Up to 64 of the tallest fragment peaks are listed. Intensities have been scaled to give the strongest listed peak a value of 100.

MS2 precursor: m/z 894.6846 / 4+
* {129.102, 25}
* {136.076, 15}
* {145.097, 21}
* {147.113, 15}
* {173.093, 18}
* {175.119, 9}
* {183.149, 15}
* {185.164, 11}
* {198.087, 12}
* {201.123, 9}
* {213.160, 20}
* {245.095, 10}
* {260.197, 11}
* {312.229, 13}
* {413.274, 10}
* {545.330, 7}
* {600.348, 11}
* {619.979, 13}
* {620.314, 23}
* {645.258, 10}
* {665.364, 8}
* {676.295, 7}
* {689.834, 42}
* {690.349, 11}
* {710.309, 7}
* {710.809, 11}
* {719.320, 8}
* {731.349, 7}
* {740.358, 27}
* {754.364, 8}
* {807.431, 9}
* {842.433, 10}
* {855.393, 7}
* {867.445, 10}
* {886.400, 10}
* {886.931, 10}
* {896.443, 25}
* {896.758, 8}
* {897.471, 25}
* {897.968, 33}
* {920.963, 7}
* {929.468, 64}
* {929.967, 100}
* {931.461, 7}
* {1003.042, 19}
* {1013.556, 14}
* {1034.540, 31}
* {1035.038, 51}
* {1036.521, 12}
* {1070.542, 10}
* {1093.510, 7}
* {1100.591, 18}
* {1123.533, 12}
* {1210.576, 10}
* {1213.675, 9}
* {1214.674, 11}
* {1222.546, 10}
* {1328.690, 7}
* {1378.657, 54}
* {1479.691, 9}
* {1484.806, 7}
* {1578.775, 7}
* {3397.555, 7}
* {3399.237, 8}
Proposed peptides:
- TAEEM(ox)KATESGAQSAPLPM(ox)EGVDISPKQDEGVLK (0.90)
Mods: oxidation on M5 and oxidation on M19
Calculated mass: 3574.7019 Da
Precursor mass error: +2.1 ppm
Organism: Homo sapiens
Fragment ions:
y17++ 13C 929.97
y17++ 929.47
y19++ 13C 1035.04
y17-CH4SO++ 13C 897.97
y19++ 1034.54
y17-CH4SO++ 897.47
y1-H2O 129.10
y17+++ 13C 620.31
a2 145.10
y10 1100.59
b2 173.09
y1 147.11
y9 1013.56
y17+++ 619.98
y11 13C 1214.67
b14-NH3++ 710.81
y2 260.20
internal PM(ox)EGVD 645.26
b12 1222.55
y15++ 807.43
y11 1213.68
b14++ 719.32
b14-H2O++ 710.31
y5 545.33
y12 1328.69
y14 1484.81
y17-NH3++ 920.96

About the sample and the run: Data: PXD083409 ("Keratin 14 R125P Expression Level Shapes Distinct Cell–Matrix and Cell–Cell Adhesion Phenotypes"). Source organism: Homo sapiens. The protein sample was treated with trypsin for digestion. Measurements were performed with Q Exactive HF as the instrument.